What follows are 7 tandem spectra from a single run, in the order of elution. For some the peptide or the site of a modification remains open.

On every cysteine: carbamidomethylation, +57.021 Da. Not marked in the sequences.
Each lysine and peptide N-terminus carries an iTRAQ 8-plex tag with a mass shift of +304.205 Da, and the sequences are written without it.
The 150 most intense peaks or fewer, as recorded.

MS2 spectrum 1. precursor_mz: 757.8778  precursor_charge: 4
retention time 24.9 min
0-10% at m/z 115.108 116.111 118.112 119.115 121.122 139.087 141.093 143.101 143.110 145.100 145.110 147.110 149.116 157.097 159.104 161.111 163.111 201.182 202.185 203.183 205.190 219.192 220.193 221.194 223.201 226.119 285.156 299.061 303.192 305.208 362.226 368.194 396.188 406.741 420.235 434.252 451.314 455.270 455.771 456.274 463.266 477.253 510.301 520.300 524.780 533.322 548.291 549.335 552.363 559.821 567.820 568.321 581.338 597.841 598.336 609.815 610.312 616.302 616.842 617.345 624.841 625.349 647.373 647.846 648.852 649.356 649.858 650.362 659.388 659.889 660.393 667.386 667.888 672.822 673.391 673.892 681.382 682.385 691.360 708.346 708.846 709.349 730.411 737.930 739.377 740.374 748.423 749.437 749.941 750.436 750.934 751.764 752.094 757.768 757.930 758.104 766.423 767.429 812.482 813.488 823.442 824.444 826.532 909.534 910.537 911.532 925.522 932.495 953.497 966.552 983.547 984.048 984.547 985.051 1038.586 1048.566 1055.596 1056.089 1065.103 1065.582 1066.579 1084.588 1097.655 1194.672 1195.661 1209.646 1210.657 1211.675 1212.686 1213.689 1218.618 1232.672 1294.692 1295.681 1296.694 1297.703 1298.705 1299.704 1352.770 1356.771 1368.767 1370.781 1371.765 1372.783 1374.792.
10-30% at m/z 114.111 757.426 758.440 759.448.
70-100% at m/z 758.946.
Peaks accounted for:
reporter ion: 114.111
reporter ion: 115.108
reporter ion: 116.111
reporter ion: 118.112
reporter ion: 119.115
reporter ion: 121.122
y11(2+): 524.780
y13(2+): 609.815
y13(2+) iso1: 610.312
b9(2+): 616.302
b3: 647.373
b10(2+): 672.822
b11(2+): 708.346
b11(2+) iso1: 708.846
b11(2+) iso2: 709.349
y8: 766.423
y8 iso1: 767.429
y9: 823.442
y9 iso1: 824.444
b6: 932.495
y11: 1048.566
y13: 1218.618
Plausible peptides: {"RGEPGMP(ox)GEP(ox)APP(ox)GQP(ox)GPQGPP(ox)GVAGPR": 0.35}

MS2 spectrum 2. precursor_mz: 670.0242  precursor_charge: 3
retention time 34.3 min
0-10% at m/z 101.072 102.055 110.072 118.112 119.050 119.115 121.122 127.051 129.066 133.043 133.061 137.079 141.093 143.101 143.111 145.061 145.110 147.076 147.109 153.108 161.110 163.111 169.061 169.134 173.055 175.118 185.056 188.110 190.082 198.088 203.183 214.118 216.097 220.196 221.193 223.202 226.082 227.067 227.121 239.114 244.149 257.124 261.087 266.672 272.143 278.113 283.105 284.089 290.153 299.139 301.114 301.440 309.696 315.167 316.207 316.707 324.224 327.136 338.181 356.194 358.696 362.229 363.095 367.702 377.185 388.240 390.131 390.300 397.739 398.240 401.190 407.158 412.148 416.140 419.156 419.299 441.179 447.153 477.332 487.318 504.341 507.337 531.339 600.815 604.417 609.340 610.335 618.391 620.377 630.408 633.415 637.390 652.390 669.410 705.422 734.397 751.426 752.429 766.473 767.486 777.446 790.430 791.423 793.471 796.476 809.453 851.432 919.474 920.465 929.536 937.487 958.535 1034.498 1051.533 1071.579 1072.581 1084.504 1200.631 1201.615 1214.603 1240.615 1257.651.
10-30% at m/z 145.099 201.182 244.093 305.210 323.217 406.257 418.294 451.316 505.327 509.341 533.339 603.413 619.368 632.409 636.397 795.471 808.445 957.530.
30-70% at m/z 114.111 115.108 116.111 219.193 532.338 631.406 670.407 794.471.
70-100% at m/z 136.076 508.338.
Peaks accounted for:
Q immonium: 101.072
E immonium: 102.055
reporter ion: 114.111
reporter ion: 115.108
reporter ion: 116.111
reporter ion: 118.112
reporter ion: 119.115
reporter ion: 121.122
Y immonium: 136.076
Y immonium iso1: 137.079
GN(deam)-28 internal: 145.061
GN(deam) internal: 173.055
NV internal: 214.118
NE-28 internal: 216.097
NE-18 internal: 226.082
NE internal: 244.093
YN internal: 278.113
NEG-18 internal: 283.105
YY-28 internal: 299.139
NEG internal: 301.114
tag ion: 305.210
YY internal: 327.136
y4-17(2+): 367.702
a1: 390.300
YNE internal: 407.158
NEGN(deam) internal: 416.140
b1: 418.294
b1 iso1: 419.299
YYN internal: 441.179
y1: 451.316
a2: 504.341
y2: 508.338
y2 iso1: 509.341
b2: 532.338
b2 iso1: 533.339
a3: 603.413
a3 iso1: 604.417
y3-18: 618.391
y3-17: 619.368
y3-17 iso1: 620.377
b3: 631.406
b3 iso1: 632.409
b3 iso2: 633.415
y3: 636.397
y4-17: 734.397
y4: 751.426
y4 iso1: 752.429
a4: 766.473
b4-17: 777.446
y5-17: 791.423
b4: 794.471
b4 iso1: 795.471
b4 iso2: 796.476
y5: 808.445
y5 iso1: 809.453
y6-18: 919.474
y6-17: 920.465
a5: 929.536
y6: 937.487
b5: 957.530
b5 iso1: 958.535
y7-17: 1034.498
y7: 1051.533
b6: 1071.579
b6 iso1: 1072.581
b7: 1200.631
y8: 1214.603
b8-17: 1240.615
b8: 1257.651
Plausible peptides: {"INVYYNEGN(deam)QGK": 0.95}
Chemical formula: C75[13C]14H138N22[15N]2O28
Backbone bonds with an ion: 11 of 11

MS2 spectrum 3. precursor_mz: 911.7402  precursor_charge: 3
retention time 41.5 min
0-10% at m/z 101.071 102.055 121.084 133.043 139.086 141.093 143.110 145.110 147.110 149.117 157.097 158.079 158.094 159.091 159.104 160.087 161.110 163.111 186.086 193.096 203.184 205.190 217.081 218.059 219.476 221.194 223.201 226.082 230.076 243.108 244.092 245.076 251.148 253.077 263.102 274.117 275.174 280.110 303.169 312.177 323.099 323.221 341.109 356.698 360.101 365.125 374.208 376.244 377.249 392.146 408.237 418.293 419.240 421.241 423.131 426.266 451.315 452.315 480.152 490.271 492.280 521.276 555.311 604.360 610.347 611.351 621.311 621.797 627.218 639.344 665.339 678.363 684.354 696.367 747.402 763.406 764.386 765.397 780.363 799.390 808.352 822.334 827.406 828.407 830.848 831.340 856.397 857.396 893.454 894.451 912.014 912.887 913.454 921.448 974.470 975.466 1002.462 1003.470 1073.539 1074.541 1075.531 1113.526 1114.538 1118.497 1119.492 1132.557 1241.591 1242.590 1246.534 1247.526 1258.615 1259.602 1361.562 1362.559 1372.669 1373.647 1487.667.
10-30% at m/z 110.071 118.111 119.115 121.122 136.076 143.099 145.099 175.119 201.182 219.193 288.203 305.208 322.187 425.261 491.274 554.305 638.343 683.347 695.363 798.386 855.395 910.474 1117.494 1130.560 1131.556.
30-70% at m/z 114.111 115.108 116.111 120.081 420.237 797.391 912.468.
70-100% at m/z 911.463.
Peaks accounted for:
Q immonium: 101.071
E immonium: 102.055
H immonium: 110.071
reporter ion: 114.111
reporter ion: 115.108
reporter ion: 116.111
reporter ion: 118.111
reporter ion: 119.115
reporter ion: 121.122
C(cam) immonium: 133.043
Y immonium: 136.076
y1-17: 158.094
y1: 175.119
QG internal: 186.086
DE-28 internal: 217.081
GC internal: 218.059
NE-18 internal: 226.082
N(deam)N internal: 230.076
NQ internal: 243.108
NE internal: 244.092
DE internal: 245.076
HL internal: 251.148
FD internal: 263.102
y2: 288.203
DEN(deam) internal: 360.101
FGC internal: 365.125
FDE internal: 392.146
y3-17: 408.237
b1: 420.237
b1 iso1: 421.241
CFD internal: 423.131
y3: 425.261
y3 iso1: 426.266
GCFD internal: 480.152
b2: 491.274
b2 iso1: 492.280
y4: 554.305
y4 iso1: 555.311
a3: 610.347
a3 iso1: 611.351
b3-17: 621.311
b3: 638.343
b3 iso1: 639.344
y5-18: 665.339
y5: 683.347
y5 iso1: 684.354
b4: 695.363
b4 iso1: 696.367
y6-17: 780.363
y6: 797.391
a5: 827.406
a5 iso1: 828.407
b5: 855.395
b5 iso1: 856.397
b5 iso2: 857.396
y7-17: 893.454
a6: 974.470
a6 iso1: 975.466
b6: 1002.462
b6 iso1: 1003.470
y8: 1073.539
y8 iso1: 1074.541
y9-17: 1113.526
y9-17 iso1: 1114.538
b7: 1117.494
b7 iso1: 1118.497
b7 iso2: 1119.492
y9: 1130.560
y9 iso1: 1131.556
y9 iso2: 1132.557
y10-17: 1241.591
y10-17 iso1: 1242.590
b8: 1246.534
y10: 1258.615
b9: 1361.562
b9 iso1: 1362.559
y11: 1372.669
Plausible peptides: {"N(deam)AFGCFDEN(deam)NQGYINEEHLR": 0.70, "N(deam)AFGCFDENN(deam)QGYINEEHLR": 0.20, "N(deam)AFGCFDENNQ(deam)GYINEEHLR": 0.05}
Same sequence; the site is what is uncertain.

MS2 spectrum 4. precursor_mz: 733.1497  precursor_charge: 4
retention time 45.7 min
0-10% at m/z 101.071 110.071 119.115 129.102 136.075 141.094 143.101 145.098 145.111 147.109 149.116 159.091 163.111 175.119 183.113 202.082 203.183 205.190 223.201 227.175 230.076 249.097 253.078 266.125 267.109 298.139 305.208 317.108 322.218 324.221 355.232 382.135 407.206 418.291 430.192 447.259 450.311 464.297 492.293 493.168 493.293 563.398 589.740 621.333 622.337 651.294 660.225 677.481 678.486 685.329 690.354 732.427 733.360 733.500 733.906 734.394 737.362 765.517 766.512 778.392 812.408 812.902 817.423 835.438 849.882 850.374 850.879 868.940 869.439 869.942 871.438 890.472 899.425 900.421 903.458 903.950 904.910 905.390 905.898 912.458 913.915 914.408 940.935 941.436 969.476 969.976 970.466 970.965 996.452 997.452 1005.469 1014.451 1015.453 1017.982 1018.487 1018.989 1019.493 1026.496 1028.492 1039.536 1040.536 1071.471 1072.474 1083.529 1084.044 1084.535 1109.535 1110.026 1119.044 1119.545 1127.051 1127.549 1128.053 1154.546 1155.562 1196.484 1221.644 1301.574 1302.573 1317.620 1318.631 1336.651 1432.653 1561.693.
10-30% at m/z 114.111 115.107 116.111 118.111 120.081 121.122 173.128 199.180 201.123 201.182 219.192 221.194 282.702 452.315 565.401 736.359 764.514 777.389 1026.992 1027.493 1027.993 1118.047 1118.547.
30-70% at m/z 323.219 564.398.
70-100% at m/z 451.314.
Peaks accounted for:
Q immonium: 101.071
H immonium: 110.071
reporter ion: 114.111
reporter ion: 115.107
reporter ion: 116.111
reporter ion: 118.111
reporter ion: 119.115
reporter ion: 121.122
Y immonium: 136.075
y2(2+): 282.702
tag ion: 305.208
SND internal: 317.108
HED internal: 382.135
b1: 418.291
ISND internal: 430.192
y1: 451.314
y1 iso1: 452.315
y2: 564.398
y2 iso1: 565.401
y3: 677.481
y3 iso1: 678.486
y4: 764.514
y4 iso1: 765.517
b11(2+): 812.408
b12(2+): 868.940
b12(2+) iso1: 869.439
b12(2+) iso2: 869.942
b13-18(2+): 903.458
b13(2+): 912.458
b14(2+): 969.476
b14(2+) iso1: 969.976
b15-18(2+): 1017.982
b15-17(2+): 1018.487
b15-17(2+) iso1: 1018.989
b15-17(2+) iso2: 1019.493
b15(2+): 1026.992
b15(2+) iso1: 1027.493
b15(2+) iso2: 1027.993
b15(2+) iso3: 1028.492
b16(2+): 1083.529
b17-18(2+): 1118.047
b17-18(2+) iso1: 1118.547
b17-18(2+) iso2: 1119.044
b17-18(2+) iso3: 1119.545
b17(2+): 1127.051
b17(2+) iso1: 1127.549
b17(2+) iso2: 1128.053
b8: 1318.631
Plausible peptides: {"IIQHEDYN(deam)GFTISNDISLLK": 0.95}
Chemical formula: C118[13C]14H209N31[15N]2O41
Backbone bonds with an ion: 11 of 19

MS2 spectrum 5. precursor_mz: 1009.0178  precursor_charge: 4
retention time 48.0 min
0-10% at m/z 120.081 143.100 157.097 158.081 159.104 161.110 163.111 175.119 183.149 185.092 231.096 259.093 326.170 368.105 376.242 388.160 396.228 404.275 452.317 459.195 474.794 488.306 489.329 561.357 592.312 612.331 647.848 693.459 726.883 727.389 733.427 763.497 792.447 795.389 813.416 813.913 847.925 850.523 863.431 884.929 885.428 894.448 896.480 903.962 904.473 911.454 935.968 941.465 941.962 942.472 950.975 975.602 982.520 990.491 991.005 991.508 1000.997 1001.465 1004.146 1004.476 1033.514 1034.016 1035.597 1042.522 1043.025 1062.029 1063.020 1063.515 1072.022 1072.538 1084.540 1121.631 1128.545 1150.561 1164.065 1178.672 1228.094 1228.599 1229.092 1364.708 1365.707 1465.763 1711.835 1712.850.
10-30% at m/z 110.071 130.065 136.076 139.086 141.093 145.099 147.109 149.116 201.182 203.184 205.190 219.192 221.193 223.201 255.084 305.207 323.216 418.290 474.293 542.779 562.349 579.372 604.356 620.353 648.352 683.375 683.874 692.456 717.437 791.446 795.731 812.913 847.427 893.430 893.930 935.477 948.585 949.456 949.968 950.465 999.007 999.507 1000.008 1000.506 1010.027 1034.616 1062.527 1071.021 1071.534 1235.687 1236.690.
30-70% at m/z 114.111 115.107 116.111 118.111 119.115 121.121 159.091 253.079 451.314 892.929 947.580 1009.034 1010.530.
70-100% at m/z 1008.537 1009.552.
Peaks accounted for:
H immonium: 110.071
reporter ion: 114.111
reporter ion: 115.107
reporter ion: 116.111
reporter ion: 118.111
reporter ion: 119.115
reporter ion: 121.121
P(ox)A-28 internal: 157.097
W immonium: 159.091
P(ox)A internal: 185.092
TE internal: 231.096
b1: 376.242
SGWG internal: 388.160
y1: 451.314
y1 iso1: 452.317
y6(2+): 474.293
y6(2+) iso1: 474.794
b2: 489.329
y2-17: 562.349
y2: 579.372
b3: 604.356
b9(2+): 612.331
b10(2+): 647.848
b10(2+) iso1: 648.352
b11(2+): 683.375
b11(2+) iso1: 683.874
y3: 692.456
y3 iso1: 693.459
b4: 717.437
b12(2+): 726.883
b12(2+) iso1: 727.389
y4: 763.497
b14(2+): 812.913
b14(2+) iso1: 813.416
b14(2+) iso2: 813.913
y5: 850.523
b15(2+): 892.929
b15(2+) iso1: 893.430
b15(2+) iso2: 893.930
y6: 947.580
y6 iso1: 948.585
b16(2+): 949.456
b17-17(2+): 990.491
b17(2+): 999.007
b17(2+) iso1: 999.507
b17(2+) iso2: 1000.008
b17(2+) iso3: 1000.506
b18-18(2+): 1033.514
b18-17(2+): 1034.016
y7: 1034.616
b18(2+): 1042.522
b18(2+) iso1: 1043.025
b19-18(2+): 1062.029
b19-18(2+) iso1: 1062.527
b19-18(2+) iso2: 1063.020
b19-18(2+) iso3: 1063.515
b19(2+): 1071.021
y8: 1121.631
b20(2+): 1164.065
y9: 1178.672
b22(2+): 1228.094
b22(2+) iso1: 1228.599
b22(2+) iso2: 1229.092
y10: 1235.687
y10 iso1: 1236.690
y11: 1364.708
y11 iso1: 1365.707
y12: 1465.763
Plausible peptides: {"AIDIP(ox)AQGHAASGDCIVSGWGALTEGGSSPSALQK": 0.55, "AIDIPAQGH(ox)AASGDCIVSGWGALTEGGSSPSALQK": 0.15}
Same sequence; the site is what is uncertain.

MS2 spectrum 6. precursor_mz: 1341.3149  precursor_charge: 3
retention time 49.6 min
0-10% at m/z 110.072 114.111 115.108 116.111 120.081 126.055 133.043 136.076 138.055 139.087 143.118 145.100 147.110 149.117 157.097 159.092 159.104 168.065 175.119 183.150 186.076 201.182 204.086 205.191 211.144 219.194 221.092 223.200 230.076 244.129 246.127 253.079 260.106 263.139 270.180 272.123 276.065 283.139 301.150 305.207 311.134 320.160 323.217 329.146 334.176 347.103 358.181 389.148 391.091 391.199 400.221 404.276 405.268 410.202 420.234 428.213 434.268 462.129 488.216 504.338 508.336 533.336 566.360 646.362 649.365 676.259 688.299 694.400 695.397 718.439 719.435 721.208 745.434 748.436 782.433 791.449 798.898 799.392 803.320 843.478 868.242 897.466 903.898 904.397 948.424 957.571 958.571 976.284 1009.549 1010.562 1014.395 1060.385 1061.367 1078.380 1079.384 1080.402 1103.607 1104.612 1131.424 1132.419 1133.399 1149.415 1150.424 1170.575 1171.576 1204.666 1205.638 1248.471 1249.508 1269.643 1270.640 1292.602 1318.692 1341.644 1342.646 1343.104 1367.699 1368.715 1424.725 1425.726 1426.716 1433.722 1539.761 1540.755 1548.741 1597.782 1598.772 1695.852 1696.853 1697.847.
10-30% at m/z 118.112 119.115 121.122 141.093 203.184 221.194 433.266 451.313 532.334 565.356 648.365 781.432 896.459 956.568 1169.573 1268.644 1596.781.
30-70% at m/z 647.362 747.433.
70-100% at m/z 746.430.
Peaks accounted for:
reporter ion: 114.111
reporter ion: 115.108
reporter ion: 116.111
reporter ion: 118.112
reporter ion: 119.115
reporter ion: 121.122
C(cam) immonium: 133.043
Y immonium: 136.076
VG internal: 157.097
PI-28 internal: 183.150
PI internal: 211.144
YG internal: 221.092
ND internal: 230.076
VC internal: 260.106
VY internal: 263.139
GIV internal: 270.180
VGN(deam) internal: 272.123
DC internal: 276.065
VYG internal: 320.160
VGN(deam)G internal: 329.146
AVY internal: 334.176
PIM(ox) internal: 358.181
CID internal: 389.148
DDC internal: 391.091
AVYG internal: 391.199
a1: 405.268
b1: 433.266
b1 iso1: 434.268
y1: 451.313
VCID internal: 488.216
a2: 504.338
y2: 508.336
b2: 532.334
b2 iso1: 533.336
y3: 565.356
y3 iso1: 566.360
b3: 647.362
b3 iso1: 648.365
b3 iso2: 649.365
PIM(ox)TND internal: 688.299
y4: 694.400
y4 iso1: 695.397
a4: 718.439
b4: 746.430
b4 iso1: 747.433
b4 iso2: 748.436
y5: 781.432
y5 iso1: 782.433
y13(2+): 798.898
b5: 843.478
y6: 896.459
y6 iso1: 897.466
b6: 956.568
b6 iso1: 957.571
b6 iso2: 958.571
y7: 1009.549
b7: 1103.607
b7 iso1: 1104.612
y8: 1169.573
y8 iso1: 1170.575
y8 iso2: 1171.576
b8: 1204.666
y9: 1268.644
y9 iso1: 1269.643
y9 iso2: 1270.640
b9: 1318.692
y23-18(2+): 1343.104
y10: 1367.699
y11: 1424.725
y11 iso1: 1425.726
b10: 1433.722
y12: 1539.761
y12 iso1: 1540.755
b11: 1548.741
y13: 1596.781
y13 iso1: 1597.782
y13 iso2: 1598.772
y14: 1695.852
y14 iso1: 1696.853
y14 iso2: 1697.847
Plausible peptides: {"QVDVPIM(ox)TNDDCNAVYGIVGN(deam)GVVCIDSEGGK isolated at M+1": 0.50, "QVDVPIM(ox)TNDDCN(deam)AVYGIVGN(deam)GVVCIDSEGGK": 0.35}
A deamidated peptide is hard to tell from a heavier isotope of the unmodified one.

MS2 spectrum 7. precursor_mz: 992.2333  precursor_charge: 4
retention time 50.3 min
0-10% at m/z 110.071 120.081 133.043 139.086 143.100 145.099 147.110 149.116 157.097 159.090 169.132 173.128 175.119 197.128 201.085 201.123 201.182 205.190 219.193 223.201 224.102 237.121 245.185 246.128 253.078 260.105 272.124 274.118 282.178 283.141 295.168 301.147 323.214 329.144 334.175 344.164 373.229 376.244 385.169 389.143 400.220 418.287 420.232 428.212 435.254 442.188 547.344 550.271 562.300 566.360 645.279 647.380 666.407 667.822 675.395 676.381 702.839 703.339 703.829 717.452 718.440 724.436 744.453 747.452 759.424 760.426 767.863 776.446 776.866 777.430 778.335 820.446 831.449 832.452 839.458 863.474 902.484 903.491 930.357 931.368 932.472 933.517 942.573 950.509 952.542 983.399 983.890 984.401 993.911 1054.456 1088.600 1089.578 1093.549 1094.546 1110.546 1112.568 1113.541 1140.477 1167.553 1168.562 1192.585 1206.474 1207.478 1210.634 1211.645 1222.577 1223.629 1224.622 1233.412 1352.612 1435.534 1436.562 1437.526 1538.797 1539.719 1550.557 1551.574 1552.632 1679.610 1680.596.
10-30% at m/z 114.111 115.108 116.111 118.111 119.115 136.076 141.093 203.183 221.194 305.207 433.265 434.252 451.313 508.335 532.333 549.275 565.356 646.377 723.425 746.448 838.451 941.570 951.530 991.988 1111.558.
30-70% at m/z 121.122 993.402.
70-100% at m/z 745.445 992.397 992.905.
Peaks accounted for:
reporter ion: 114.111
reporter ion: 115.108
reporter ion: 116.111
reporter ion: 118.111
reporter ion: 119.115
reporter ion: 121.122
C(cam) immonium: 133.043
Y immonium: 136.076
VG internal: 157.097
VP-28 internal: 169.132
VP internal: 197.128
VC internal: 260.105
VGD internal: 272.124
CI internal: 274.118
VGDG internal: 329.144
YGI internal: 334.175
PVM(ox) internal: 344.164
CID internal: 389.143
b1: 433.265
y1: 451.313
y2: 508.335
b2: 532.333
y3-18: 547.344
y3: 565.356
y3 iso1: 566.360
b3: 646.377
b3 iso1: 647.380
y4: 666.407
a4: 717.452
y5: 723.425
b4: 745.445
b4 iso1: 746.448
b4 iso2: 747.452
y6-18: 820.446
y6: 838.451
y6 iso1: 839.458
y7-18: 933.517
b6: 941.570
b6 iso1: 942.573
y7: 951.530
y7 iso1: 952.542
b7: 1088.600
y8-18: 1093.549
y8-18 iso1: 1094.546
y8: 1111.558
y8 iso1: 1112.568
y9: 1210.634
y9 iso1: 1211.645
Plausible peptides: {"QVNVPVM(ox)TN(deam)N(deam)DCDSVYGIVGDGVVCIDGTGGK": 0.40, "QVNVPVM(ox)TNN(deam)DCDSVYGIVGDGVVCIDGTGGK isolated at M+1": 0.30, "QVNVPVM(ox)TN(deam)NDCDSVYGIVGDGVVCIDGTGGK isolated at M+1": 0.25}
A deamidated peptide is hard to tell from a heavier isotope of the unmodified one.

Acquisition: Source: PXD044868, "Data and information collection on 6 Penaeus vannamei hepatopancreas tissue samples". Sample source (organism): Penaeus vannamei. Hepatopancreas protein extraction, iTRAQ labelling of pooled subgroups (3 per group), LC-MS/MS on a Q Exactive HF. Experimental condition: material: hepatopancreas; treatment: white spot syndrome virus infection; time: 12 h post infection. The protease used was trypsin. Acquisition instrument: Q Exactive HF.